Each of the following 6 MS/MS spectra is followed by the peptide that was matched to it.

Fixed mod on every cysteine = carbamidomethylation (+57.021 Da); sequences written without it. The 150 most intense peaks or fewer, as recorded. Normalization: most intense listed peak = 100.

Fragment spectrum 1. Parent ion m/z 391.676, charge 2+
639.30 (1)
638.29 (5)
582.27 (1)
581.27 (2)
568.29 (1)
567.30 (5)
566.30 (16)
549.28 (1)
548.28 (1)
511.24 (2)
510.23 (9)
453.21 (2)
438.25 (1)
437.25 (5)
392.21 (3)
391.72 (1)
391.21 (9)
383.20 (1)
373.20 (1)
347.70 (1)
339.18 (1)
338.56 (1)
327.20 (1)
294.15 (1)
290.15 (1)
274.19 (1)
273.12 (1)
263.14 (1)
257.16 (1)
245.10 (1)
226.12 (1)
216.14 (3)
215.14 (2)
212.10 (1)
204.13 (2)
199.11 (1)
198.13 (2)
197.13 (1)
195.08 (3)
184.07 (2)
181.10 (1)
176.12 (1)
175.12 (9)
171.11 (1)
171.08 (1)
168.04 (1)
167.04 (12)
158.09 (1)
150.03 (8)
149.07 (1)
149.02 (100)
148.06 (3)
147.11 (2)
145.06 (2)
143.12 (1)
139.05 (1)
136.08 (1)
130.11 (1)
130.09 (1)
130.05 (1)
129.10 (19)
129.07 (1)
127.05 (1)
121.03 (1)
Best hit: GSGAGYDR
Probability correct: 99%
Molecular formula: C31H47N11O13
Calculated monoisotopic mass: 781.3355 Da
Measured neutral mass: 781.337 Da
Identified fragments: [(175.12, "y1"), (290.15, "y2"), (453.21, "y3"), (510.23, "y4"), (581.27, "y5"), (638.29, "y6"), (145.06, "b2"), (273.12, "b4"), (158.09, "y1-17"), (127.05, "b2-18"), (184.07, "b3-18"), (136.08, "Imm-Y"), (176.12, "y1 isotope"), (511.24, "y4 isotope"), (582.27, "y5 isotope"), (639.30, "y6 isotope")]

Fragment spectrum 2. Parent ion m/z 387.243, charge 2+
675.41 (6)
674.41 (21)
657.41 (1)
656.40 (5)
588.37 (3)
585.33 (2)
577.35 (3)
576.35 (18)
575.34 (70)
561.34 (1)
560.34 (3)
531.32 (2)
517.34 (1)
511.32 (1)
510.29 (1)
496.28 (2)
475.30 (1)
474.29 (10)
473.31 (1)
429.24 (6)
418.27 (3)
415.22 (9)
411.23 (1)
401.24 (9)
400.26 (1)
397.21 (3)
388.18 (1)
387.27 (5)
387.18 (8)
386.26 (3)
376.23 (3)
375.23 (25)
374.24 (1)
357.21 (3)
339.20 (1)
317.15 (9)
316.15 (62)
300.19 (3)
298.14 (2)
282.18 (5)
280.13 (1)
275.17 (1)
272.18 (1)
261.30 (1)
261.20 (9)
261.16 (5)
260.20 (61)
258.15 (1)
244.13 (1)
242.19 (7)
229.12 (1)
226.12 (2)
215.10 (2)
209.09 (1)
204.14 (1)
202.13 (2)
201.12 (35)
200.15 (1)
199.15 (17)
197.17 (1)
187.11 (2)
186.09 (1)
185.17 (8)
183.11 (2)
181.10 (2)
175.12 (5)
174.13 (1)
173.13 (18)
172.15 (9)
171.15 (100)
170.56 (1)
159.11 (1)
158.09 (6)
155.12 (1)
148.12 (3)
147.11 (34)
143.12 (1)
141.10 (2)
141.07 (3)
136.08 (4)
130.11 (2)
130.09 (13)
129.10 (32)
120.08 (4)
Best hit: VVTVDIK
Probability correct: 99%
Molecular formula: C35H64N8O11
Calculated monoisotopic mass: 772.4695 Da
Measured neutral mass: 772.471 Da
Identified fragments: [(147.11, "y1"), (260.20, "y2"), (375.23, "y3"), (474.29, "y4"), (575.34, "y5"), (674.41, "y6"), (199.15, "b2"), (300.19, "b3"), (129.10, "y1-18"), (130.09, "y1-17"), (242.19, "y2-18"), (357.21, "y3-18"), (656.40, "y6-18"), (282.18, "b3-18"), (496.28, "b5-18"), (171.15, "a2"), (173.13, "internal VT-28"), (183.11, "internal VT-18"), (187.11, "internal VD-28"), (201.12, "internal VT"), (215.10, "internal VD"), (229.12, "internal DI"), (298.14, "internal TVD-18"), (316.15, "internal TVD"), (415.22, "internal VTVD"), (429.24, "internal TVDI"), (130.11, "y1-18 isotope"), (148.12, "y1 isotope"), (172.15, "a2 isotope"), (174.13, "internal VT-28 isotope"), (200.15, "b2 isotope"), (202.13, "internal VT isotope"), (261.20, "y2 isotope"), (317.15, "internal TVD isotope"), (376.23, "y3 isotope"), (475.30, "y4 isotope"), (576.35, "y5 isotope"), (577.35, "y5 2nd isotope"), (657.41, "y6-18 isotope"), (675.41, "y6 isotope")]

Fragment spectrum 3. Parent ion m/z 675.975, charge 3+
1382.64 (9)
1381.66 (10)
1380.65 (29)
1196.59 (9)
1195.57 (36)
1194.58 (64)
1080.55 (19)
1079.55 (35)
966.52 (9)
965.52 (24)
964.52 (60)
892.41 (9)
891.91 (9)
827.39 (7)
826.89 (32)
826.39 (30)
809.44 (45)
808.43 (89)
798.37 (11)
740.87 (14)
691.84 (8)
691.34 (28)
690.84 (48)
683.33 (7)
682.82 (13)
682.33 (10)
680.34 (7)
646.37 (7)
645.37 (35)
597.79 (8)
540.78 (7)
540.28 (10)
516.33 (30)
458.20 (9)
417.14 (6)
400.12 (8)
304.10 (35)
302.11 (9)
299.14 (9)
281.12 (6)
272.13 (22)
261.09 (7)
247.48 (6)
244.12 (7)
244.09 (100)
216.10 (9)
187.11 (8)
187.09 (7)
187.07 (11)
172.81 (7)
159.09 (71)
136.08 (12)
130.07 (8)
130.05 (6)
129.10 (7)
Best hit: GGEMGDVWDDGVYENVRK
Probability correct: 99%
Molecular formula: C86H128N24O31S
Calculated monoisotopic mass: 2024.8898 Da
Measured neutral mass: 2024.903 Da
Identified fragments: [(516.33, "y4"), (645.37, "y5"), (808.43, "y6"), (964.52, "y8"), (1079.55, "y9"), (540.28, "y9^2+"), (1194.58, "y10"), (597.79, "y10^2+"), (1380.65, "y11"), (690.84, "y11^2+"), (826.39, "y14^2+"), (891.91, "y15^2+"), (244.09, "b3"), (129.10, "y1-18"), (682.33, "y11-17^2+"), (216.10, "a3"), (187.07, "internal GE"), (272.13, "internal GDV"), (302.11, "internal WD"), (304.10, "internal MGD"), (417.14, "internal WDD"), (458.20, "internal GDVW"), (136.08, "Imm-Y"), (159.09, "Imm-W"), (540.78, "y9^2+ isotope"), (691.34, "y11^2+ isotope"), (691.84, "y11^2+ 2nd isotope"), (809.44, "y6 isotope"), (826.89, "y14^2+ isotope"), (827.39, "y14^2+ 2nd isotope"), (892.41, "y15^2+ isotope"), (965.52, "y8 isotope"), (966.52, "y8 2nd isotope"), (1080.55, "y9 isotope"), (1195.57, "y10 isotope"), (1381.66, "y11 isotope")]

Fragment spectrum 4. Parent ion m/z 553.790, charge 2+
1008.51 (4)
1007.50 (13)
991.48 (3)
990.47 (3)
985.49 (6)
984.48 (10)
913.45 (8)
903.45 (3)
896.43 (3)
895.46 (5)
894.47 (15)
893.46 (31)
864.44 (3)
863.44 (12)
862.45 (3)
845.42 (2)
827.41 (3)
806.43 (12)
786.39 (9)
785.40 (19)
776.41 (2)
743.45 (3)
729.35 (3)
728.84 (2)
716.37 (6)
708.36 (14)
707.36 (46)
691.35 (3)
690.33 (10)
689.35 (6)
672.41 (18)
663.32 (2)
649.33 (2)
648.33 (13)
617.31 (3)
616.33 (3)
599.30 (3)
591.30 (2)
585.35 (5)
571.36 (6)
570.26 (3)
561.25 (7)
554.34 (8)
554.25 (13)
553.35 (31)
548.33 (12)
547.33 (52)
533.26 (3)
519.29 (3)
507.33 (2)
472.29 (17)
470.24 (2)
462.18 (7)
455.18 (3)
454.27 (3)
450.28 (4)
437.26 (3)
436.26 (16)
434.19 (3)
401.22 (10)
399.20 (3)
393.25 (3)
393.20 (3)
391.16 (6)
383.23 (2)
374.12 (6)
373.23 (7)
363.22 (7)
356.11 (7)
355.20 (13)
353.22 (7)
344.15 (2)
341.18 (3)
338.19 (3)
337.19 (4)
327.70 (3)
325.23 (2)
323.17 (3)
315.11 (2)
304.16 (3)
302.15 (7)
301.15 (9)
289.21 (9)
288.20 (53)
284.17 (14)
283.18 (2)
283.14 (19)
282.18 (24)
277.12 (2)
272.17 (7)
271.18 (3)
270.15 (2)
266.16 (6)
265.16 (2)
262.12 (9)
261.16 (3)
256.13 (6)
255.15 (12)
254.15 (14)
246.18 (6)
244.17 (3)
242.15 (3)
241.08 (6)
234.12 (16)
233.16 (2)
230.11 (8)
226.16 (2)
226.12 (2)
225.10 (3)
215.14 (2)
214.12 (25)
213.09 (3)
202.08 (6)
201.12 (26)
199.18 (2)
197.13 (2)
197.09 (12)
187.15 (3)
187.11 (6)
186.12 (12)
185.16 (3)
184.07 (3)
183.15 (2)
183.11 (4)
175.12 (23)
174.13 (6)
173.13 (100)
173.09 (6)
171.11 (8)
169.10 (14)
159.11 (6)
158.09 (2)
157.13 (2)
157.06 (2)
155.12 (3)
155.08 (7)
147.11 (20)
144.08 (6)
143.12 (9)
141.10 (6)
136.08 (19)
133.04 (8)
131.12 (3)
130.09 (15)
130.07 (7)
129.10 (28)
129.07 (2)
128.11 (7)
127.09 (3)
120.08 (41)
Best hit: VNSVCPGFVK
Probability correct: 99%
Molecular formula: C49H79N13O14S
Calculated monoisotopic mass: 1105.5590 Da
Measured neutral mass: 1105.565 Da
Identified fragments: [(147.11, "y1"), (246.18, "y2"), (393.25, "y3"), (450.28, "y4"), (547.33, "y5"), (707.36, "y6"), (806.43, "y7"), (893.46, "y8"), (1007.50, "y9"), (214.12, "b2"), (301.15, "b3"), (129.10, "y1-18"), (130.09, "y1-17"), (690.33, "y6-17"), (990.47, "y9-17"), (197.09, "b2-17"), (283.14, "b3-18"), (186.12, "a2"), (302.15, "internal PGF"), (315.11, "internal CPG"), (401.22, "internal PGFV"), (120.08, "Imm-F"), (133.04, "Imm-C(cam)"), (548.33, "y5 isotope"), (708.36, "y6 isotope"), (894.47, "y8 isotope"), (895.46, "y8 2nd isotope"), (991.48, "y9-17 isotope"), (1008.51, "y9 isotope")]

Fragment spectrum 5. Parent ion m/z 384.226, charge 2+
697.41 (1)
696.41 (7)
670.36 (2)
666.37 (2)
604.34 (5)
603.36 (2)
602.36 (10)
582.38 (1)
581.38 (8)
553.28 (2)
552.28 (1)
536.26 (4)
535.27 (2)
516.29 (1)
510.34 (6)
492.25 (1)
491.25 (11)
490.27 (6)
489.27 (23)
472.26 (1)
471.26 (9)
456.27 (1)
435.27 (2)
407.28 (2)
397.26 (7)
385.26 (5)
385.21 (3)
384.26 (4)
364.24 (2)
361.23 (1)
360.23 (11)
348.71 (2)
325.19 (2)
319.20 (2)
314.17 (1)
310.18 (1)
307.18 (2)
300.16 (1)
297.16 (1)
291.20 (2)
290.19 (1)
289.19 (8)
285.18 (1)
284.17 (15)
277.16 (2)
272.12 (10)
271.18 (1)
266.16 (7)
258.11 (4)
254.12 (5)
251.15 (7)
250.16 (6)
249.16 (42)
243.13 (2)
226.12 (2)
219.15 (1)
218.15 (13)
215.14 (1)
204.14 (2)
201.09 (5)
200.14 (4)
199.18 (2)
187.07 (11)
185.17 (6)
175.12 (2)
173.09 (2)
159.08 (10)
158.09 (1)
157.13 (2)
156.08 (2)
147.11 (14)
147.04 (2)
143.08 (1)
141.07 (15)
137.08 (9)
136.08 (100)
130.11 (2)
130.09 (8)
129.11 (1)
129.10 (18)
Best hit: ADALLHK
Probability correct: 99%
Molecular formula: C34H58N10O10
Calculated monoisotopic mass: 766.4337 Da
Measured neutral mass: 766.437 Da
Identified fragments: [(147.11, "y1"), (284.17, "y2"), (397.26, "y3"), (510.34, "y4"), (581.38, "y5"), (291.20, "y5^2+"), (696.41, "y6"), (348.71, "y6^2+"), (187.07, "b2"), (258.11, "b3"), (129.10, "y1-18"), (130.09, "y1-17"), (266.16, "y2-18"), (159.08, "a2"), (300.16, "internal DAL"), (364.24, "internal LLH"), (435.27, "internal ALLH"), (130.11, "y1-18 isotope"), (285.18, "y2 isotope"), (582.38, "y5 isotope"), (697.41, "y6 isotope")]

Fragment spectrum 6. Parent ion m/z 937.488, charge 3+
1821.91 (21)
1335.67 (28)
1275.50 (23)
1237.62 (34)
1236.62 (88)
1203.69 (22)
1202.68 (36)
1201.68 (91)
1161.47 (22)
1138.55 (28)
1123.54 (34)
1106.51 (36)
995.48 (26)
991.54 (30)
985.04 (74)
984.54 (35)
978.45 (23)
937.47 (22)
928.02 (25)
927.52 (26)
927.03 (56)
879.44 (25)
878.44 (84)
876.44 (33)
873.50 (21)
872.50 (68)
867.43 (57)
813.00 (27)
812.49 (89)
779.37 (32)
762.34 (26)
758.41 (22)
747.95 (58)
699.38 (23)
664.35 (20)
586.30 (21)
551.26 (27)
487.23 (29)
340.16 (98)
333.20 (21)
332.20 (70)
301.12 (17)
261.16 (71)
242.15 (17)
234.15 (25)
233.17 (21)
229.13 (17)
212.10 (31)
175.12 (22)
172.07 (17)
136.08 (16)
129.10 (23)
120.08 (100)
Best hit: LFAVSSAAEIPNQFVLQQYDNQLSK
Probability correct: 90%
Molecular formula: C127H196N32O40
Calculated monoisotopic mass: 2809.4287 Da
Measured neutral mass: 2809.442 Da
Identified fragments: [(234.15, "y2"), (867.43, "y7"), (995.48, "y8"), (1123.54, "y9"), (1236.62, "y10"), (1335.67, "y11"), (1821.91, "y15"), (261.16, "b2"), (332.20, "b3"), (876.44, "b9"), (129.10, "y1-18"), (978.45, "y8-17"), (1106.51, "y9-17"), (1138.55, "y20-17^2+"), (233.17, "a2"), (340.16, "internal PNQ"), (586.30, "internal PNQFV"), (699.38, "internal PNQFVL"), (120.08, "Imm-F"), (136.08, "Imm-Y"), (333.20, "b3 isotope"), (1237.62, "y10 isotope")]

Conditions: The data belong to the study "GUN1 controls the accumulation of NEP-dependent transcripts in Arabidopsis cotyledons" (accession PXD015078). The sample under study is from Arabidopsis thaliana. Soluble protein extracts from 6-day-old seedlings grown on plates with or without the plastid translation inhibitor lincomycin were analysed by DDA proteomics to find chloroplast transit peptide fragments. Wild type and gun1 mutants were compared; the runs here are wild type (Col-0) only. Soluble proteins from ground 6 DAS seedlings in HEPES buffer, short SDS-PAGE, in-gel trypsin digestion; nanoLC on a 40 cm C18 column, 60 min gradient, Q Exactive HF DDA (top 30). Proteolytic enzyme: trypsin.